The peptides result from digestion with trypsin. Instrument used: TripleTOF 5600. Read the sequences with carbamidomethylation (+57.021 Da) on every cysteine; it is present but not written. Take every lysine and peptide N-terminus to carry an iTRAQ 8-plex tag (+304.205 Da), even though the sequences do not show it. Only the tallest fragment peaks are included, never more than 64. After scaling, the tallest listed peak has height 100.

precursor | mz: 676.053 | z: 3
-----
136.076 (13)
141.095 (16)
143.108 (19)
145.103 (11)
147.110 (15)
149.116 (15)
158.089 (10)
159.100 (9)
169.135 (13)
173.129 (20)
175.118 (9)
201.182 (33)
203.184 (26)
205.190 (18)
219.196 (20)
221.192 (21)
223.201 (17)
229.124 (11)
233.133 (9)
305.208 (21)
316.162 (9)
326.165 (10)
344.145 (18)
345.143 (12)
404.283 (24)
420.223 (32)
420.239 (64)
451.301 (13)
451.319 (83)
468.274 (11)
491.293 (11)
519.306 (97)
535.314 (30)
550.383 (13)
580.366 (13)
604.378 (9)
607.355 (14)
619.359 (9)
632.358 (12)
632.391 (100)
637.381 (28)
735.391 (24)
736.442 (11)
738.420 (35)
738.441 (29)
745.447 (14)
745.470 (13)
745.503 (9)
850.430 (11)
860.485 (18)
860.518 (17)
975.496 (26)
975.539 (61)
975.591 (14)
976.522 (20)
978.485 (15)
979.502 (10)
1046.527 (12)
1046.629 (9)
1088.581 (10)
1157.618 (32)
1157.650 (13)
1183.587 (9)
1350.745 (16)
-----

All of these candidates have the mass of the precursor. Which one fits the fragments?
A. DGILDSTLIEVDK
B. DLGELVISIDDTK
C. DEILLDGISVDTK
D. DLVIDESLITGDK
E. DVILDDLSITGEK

Select E (DVILDDLSITGEK). Match counts for b and y ions: 2 for A, 2 for B, 2 for C, 6 for D and 10 for E.

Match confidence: 0.99
Annotation:
  451.32 y1
  580.37 y2
  637.38 y3
  738.42 y4
  420.24 b1
  519.31 b2
  632.39 b3
  745.47 b4
  860.52 b5
  975.54 b6
  1157.65 b8-18
  344.15 internal-LDD